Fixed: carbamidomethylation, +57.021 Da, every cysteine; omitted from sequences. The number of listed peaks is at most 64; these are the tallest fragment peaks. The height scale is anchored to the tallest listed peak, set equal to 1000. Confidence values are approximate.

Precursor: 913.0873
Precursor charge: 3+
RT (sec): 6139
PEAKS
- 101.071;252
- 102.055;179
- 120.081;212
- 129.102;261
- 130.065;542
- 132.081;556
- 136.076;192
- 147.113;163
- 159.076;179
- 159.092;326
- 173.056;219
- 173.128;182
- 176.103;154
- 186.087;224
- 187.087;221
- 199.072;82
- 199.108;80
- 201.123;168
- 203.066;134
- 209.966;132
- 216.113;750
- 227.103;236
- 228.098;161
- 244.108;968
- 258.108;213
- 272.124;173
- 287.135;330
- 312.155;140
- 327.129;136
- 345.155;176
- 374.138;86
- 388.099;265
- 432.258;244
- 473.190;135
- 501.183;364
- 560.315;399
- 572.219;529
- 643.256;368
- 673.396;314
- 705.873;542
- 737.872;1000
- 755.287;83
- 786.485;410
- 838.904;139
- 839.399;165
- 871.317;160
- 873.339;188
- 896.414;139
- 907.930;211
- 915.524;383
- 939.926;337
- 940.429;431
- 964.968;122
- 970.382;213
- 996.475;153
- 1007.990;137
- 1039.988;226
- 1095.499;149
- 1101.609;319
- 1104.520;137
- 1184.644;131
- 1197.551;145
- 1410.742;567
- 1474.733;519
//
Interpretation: GWTGQESLSDSDPEM(+15.99)WELLQREK
Conf.: firm
PTMs: oxidation on M15
Elemental formula: C117H177N31O43S
Monoisotopic mass: 2736.2337 Da
Error: +2.3 ppm
Intensity explained: 69%
Protein's organism: Homo sapiens
Precursor neutral mass: 2736.240 Da
Matched peaks: imm(Q) at 101.071; imm(E) at 102.055; y1-H2O at 129.102; y1 at 147.113; internal-TG at 159.076; imm(W) at 159.092; internal-SL-CO at 173.128; internal-GQ at 186.087; internal-PE-CO at 199.108; internal-SL at 201.123; internal-SD at 203.066; a2 at 216.113; internal-PE at 227.103; b2 at 244.108; internal-QE at 258.108; internal-TGQ at 287.135; b3 at 345.155; internal-PEM(+15.99) at 374.138; y3 at 432.258; y4 at 560.315; y5 at 673.396; y11-CH4SO²⁺ at 705.873; y11²⁺ at 737.872; y6 at 786.485; y13²⁺ at 838.904; y13²⁺ iso1 at 839.399; y14²⁺ at 896.414; y15-CH4SO²⁺ at 907.930; y7 at 915.524; y15²⁺ at 939.926; y15²⁺ iso1 at 940.429; y16²⁺ at 996.475; y17-CH4SO²⁺ at 1007.990; y17²⁺ at 1039.988; y18-H2O²⁺ at 1095.499; y8 at 1101.609; y18²⁺ at 1104.520; y9-CH4SO at 1184.644; y11-CH4SO at 1410.742; y11 at 1474.733

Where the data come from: Sample from Homo sapiens. SILAC-labelled resting and IL-2-stimulated (5 min) T lymphocytes were mixed, nuclei isolated, proteins digested, phosphopeptides enriched with TiO2 beads and fractionated; LC-MS/MS on a Q Exactive. Experimental condition: material: T lymphocyte nuclei; extract: TiO2 phosphopeptide enrichment; silac mix: resting vs IL-2 stimulated 5 min. Proteolytic enzyme: trypsin. MS2 fragmentation method: HCD.